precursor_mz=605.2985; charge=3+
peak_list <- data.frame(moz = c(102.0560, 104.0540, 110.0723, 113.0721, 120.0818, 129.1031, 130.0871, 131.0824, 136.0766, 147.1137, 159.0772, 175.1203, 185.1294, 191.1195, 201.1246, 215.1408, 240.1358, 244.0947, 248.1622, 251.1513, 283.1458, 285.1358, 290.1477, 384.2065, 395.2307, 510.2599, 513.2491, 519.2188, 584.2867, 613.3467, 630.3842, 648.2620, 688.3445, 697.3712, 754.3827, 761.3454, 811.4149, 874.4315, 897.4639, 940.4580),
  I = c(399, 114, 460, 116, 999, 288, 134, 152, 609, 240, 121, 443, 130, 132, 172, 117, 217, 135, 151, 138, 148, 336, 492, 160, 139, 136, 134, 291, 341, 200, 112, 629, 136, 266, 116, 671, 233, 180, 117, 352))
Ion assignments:
m/z 175.1203: y(1)
m/z 290.1477: y(2)
m/z 519.2188: y(4)
m/z 648.2620: y(5)
m/z 761.3454: y(6)
m/z 874.4315: y(7)
m/z 285.1358: b(2)
m/z 384.2065: b(3)
m/z 513.2491: b(4)
m/z 584.2867: b(5)
m/z 697.3712: b(6)
m/z 811.4149: b(7)
m/z 940.4580: b(8)
m/z 185.1294: int. AL
m/z 244.0947: int. NE
m/z 102.0560: imm. E
m/z 110.0723: imm. H
m/z 120.0818: imm. F
Peptide: FHVEALNELLENDDR
Estimated probability: 99%
Precursor mass error: +5.2 ppm
Explained intensity: 64%
Bonds covered: 12 of 14
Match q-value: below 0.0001
Protein's organism: Candida albicans
Measured neutral mass: 1812.874 Da
Residues the ladder does not order: F1-H2, N12-D13

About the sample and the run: Organism of origin: Candida albicans. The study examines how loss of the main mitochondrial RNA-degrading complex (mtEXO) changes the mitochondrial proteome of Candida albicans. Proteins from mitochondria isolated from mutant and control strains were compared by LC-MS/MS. Conditions of this sample: material: isolated mitochondria; extract: FASP trypsin digest. Digestion: trypsin. Mass spectrometer: LTQ Orbitrap Elite. Fragmentation method: HCD.